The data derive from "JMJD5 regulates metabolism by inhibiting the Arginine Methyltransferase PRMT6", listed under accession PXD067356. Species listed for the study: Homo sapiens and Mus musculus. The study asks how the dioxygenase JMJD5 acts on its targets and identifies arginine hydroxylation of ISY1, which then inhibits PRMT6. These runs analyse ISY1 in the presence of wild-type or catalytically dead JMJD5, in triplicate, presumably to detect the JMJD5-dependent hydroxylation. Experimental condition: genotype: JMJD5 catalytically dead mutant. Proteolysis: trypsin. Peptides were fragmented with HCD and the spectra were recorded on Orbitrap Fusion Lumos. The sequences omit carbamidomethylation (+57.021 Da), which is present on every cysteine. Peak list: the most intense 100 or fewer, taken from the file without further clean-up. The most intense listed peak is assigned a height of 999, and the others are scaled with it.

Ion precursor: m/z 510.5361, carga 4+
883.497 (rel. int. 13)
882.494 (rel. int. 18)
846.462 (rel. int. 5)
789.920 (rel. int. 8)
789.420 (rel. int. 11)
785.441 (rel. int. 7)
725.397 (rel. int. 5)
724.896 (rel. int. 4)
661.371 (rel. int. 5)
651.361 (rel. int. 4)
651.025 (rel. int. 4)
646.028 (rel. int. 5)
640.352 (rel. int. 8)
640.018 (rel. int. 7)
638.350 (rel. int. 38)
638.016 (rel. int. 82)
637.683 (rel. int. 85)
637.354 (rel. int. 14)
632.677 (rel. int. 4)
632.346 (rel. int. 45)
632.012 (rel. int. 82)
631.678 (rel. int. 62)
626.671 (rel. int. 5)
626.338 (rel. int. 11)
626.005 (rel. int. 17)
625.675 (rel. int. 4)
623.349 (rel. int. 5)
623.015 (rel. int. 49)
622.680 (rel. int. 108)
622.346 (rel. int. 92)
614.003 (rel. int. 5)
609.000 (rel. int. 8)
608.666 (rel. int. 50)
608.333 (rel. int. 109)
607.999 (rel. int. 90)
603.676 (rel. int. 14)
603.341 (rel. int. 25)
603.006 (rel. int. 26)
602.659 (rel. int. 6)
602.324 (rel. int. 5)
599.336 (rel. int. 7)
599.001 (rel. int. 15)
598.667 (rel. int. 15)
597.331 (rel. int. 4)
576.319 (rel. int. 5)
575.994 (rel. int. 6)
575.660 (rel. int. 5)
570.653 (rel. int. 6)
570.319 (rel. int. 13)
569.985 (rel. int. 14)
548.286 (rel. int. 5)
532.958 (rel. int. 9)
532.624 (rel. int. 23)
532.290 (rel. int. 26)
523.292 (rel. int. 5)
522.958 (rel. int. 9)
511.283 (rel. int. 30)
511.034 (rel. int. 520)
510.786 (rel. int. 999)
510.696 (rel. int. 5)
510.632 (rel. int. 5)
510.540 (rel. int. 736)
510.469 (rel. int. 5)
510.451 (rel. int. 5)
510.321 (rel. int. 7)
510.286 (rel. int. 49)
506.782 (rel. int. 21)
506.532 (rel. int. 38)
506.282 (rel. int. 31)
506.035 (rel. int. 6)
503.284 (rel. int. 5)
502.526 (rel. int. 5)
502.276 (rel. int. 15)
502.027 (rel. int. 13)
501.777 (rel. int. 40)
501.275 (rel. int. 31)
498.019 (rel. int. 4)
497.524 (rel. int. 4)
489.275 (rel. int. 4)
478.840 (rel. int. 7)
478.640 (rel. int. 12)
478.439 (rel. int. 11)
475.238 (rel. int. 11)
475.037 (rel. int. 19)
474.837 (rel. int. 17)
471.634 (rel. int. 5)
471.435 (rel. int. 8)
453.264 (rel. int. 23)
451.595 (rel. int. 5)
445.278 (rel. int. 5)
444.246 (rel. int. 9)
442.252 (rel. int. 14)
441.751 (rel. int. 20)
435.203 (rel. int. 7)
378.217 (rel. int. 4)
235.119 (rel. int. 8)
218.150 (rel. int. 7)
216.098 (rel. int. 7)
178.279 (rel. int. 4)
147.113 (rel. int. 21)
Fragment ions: y1 (147.113), b2 (216.098), y2 (218.150), b6²⁺ (378.217), y4 (445.278), b12³⁺ (489.275), p-H2O⁴⁺ (506.035), p-NH3⁴⁺ (506.282), p-NH3⁴⁺ iso1 (506.532), p-NH3⁴⁺ iso2 (506.782), p⁴⁺ (510.540), p⁴⁺ iso1 (510.786), p⁴⁺ iso2 (511.034), p⁴⁺ iso3 (511.283), b13³⁺ (532.290), b13³⁺ iso1 (532.624), b13³⁺ iso2 (532.958), b14³⁺ (569.985), b14³⁺ iso1 (570.319), b14³⁺ iso2 (570.653), b15³⁺ (607.999), b15³⁺ iso1 (608.333), b15³⁺ iso2 (608.666), b15³⁺ iso3 (609.000), b16³⁺ (631.678), b16³⁺ iso1 (632.012), b16³⁺ iso2 (632.346), b16³⁺ iso3 (632.677), b12-NH3²⁺ (724.896), b12-NH3²⁺ iso1 (725.397), b13-NH3²⁺ (789.420), b13-NH3²⁺ iso1 (789.920)
Call: SQNLRRLQAQRNELNAK [99%]
Modifications: none
Chemical formula: C83H147N33O27
Precursor error: +0.4 ppm
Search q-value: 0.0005
Precursor neutral mass: 2038.115 Da
Probably co-isolated: HPEVLPAEK (2+), giving b2 (235.119), y4 (444.246), b5 (576.319), y7 (785.441), y8 (882.494)